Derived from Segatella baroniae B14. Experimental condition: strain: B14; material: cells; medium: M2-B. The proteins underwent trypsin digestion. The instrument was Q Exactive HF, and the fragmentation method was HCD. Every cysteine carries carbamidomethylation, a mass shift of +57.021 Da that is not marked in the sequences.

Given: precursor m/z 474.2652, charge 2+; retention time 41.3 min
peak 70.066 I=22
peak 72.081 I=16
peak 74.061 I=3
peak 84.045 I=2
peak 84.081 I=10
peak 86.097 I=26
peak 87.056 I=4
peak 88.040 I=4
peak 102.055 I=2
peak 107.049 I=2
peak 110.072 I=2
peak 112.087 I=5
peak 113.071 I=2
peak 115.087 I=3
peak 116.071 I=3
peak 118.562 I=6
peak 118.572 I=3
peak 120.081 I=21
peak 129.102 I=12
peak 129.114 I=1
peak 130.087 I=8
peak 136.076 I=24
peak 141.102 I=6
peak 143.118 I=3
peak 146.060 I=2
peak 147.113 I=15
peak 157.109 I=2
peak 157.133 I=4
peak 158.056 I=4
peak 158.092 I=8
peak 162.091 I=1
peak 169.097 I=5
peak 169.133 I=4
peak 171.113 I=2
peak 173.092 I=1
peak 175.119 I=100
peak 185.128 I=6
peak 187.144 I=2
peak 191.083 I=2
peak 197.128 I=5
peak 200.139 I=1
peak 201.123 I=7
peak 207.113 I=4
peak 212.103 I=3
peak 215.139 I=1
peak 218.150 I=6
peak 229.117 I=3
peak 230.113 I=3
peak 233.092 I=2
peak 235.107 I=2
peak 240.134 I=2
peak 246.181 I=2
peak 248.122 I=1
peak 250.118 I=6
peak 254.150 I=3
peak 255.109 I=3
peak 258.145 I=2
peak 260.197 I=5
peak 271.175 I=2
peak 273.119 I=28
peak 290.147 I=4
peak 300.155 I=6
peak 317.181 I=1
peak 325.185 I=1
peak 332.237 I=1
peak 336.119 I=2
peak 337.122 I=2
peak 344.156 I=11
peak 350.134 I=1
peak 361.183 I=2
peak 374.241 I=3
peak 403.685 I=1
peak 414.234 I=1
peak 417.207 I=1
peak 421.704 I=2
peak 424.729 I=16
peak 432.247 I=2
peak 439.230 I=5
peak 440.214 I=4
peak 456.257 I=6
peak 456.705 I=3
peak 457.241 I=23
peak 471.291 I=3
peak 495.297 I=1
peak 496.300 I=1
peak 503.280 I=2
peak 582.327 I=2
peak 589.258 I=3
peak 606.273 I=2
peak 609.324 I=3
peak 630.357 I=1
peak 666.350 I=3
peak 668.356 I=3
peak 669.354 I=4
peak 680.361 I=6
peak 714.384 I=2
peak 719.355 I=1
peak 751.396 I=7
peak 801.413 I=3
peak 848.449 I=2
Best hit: VPAAGYEIK
Posterior probability: 0.99
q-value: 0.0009 | Source protein: UDP-N-acetylglucosamine--N-acetylmuramyl-(pentapeptide) pyrophosphoryl-undecaprenol N-acetylglucosamine transferase (murG, D8DU99) | Neutral mass: 946.516 Da | Stretches of unproven order: G5-E7
Identified fragments:
147.113: y1
260.197: y2
609.324: y5
680.361: y6
751.396: y7
848.449: y8
424.729: y8 2+
197.128: b2
801.413: b8
129.102: y1-H2O
130.087: y1-NH3
169.133: a2
240.134: internal PAA
350.134: internal GYE
589.258: internal PAAGYE
70.066: imm P
72.081: imm V
84.045: imm E-H2O
84.081: imm K-NH3
86.097: imm L/I
102.055: imm E
136.076: imm Y